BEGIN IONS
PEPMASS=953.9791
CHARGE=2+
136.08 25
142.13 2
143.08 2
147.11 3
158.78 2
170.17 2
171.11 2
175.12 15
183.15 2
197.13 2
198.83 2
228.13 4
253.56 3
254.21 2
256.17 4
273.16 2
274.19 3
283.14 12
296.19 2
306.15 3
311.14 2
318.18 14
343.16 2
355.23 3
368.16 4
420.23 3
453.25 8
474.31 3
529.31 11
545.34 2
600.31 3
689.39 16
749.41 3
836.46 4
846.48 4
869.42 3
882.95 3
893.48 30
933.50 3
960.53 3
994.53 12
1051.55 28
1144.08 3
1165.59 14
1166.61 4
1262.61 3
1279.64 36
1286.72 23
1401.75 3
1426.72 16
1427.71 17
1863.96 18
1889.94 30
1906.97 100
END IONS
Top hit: LGFYFNNGTGFGSASIVR, 0.99
Modifications: none
Molecular formula: C88H127N23O25
Monoisotopic mass: 1905.9373 Da
Precursor mass error: +3.3 ppm
Taxon: Nematostella vectensis
Fragment annotation: 136.08 imm(Y), 171.11 b2, 175.12 y1, 274.19 y2, 283.14 internal FY-CO, 306.15 internal TGF, 311.14 internal FY, 318.18 b3, 368.16 internal GFY, 474.31 y4, 545.34 y5, 689.39 y7, 836.46 y8, 893.48 y9, 994.53 y10, 1051.55 y11, 1165.59 y12, 1262.61 y13-NH3, 1279.64 y13, 1426.72 y14

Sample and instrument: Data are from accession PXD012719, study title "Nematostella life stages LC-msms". The sample originates from Nematostella vectensis. Enzyme used for proteolysis: trypsin. Recorded on Q Exactive. Processing: isotope clusters collapsed and converted to charge 1; other peaks left as measured.